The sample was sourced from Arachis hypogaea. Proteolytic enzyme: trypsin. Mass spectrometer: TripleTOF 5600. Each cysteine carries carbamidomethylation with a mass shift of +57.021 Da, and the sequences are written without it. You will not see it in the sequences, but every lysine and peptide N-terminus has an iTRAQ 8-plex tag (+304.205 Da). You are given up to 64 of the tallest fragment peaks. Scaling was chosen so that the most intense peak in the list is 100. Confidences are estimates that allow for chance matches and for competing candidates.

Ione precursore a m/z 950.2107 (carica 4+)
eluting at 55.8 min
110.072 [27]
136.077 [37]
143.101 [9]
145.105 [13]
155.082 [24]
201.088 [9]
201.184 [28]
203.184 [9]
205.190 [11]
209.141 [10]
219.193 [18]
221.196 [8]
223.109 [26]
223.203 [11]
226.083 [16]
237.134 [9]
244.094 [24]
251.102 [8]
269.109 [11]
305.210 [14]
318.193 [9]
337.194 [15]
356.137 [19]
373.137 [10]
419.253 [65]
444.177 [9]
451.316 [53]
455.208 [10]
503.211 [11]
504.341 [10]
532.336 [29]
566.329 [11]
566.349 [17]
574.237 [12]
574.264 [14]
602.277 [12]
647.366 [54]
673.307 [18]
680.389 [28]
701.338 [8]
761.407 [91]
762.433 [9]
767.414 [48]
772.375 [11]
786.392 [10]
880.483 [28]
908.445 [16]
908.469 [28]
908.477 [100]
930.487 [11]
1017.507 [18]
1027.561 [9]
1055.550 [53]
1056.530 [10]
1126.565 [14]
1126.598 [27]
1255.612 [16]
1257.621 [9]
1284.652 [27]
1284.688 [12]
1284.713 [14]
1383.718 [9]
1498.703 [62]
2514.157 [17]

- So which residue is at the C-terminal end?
  K, lysine.

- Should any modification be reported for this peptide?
  No, none to report.

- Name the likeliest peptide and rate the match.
  NIDNFFAENEMLAFSMHVVPGISYSNDK (confidence 99%)

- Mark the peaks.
  451.316 is y1 | 566.349 is y2 | 680.389 is y3 | 767.414 is y4 | 930.487 is y5 | 1017.507 is y6 | 1284.688 is y9 | 1383.718 is y10 | 419.253 is b1 | 532.336 is b2 | 647.366 is b3 | 761.407 is b4 | 908.477 is b5 | 1055.550 is b6 | 1126.598 is b7 | 1255.612 is b8 | 1498.703 is b10 | 2514.157 is b19 | 1257.621 is b19 2+ | 504.341 is a2 | 880.483 is a5 | 1027.561 is a6 | 155.082 is int(PG) | 201.088 is int(AE) | 209.141 is int(HV-CO) | 223.109 is int(SY-CO) | 226.083 is int(EN-H2O) | 237.134 is int(HV) | 244.094 is int(EN) | 251.102 is int(SY) | 269.109 is int(MH) | 356.137 is int(SMH) | 373.137 is int(ENE) | 444.177 is int(AENE) | 455.208 is int(SMHV) | 503.211 is int(FSMH) | 110.072 is Imm-H | 136.077 is Imm-Y | 305.210 is cleaved tag

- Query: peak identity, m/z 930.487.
  The peak at m/z 930.487 belongs to y5, i.e. the last 5 residues (YSNDK), charge 1+.

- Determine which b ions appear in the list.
  b1, b2, b3, b4, b5, b6, b7, b8, b10 and b19.

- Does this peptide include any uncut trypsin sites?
  No missed sites.

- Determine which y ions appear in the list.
  y1, y2, y3, y4, y5, y6, y9 and y10.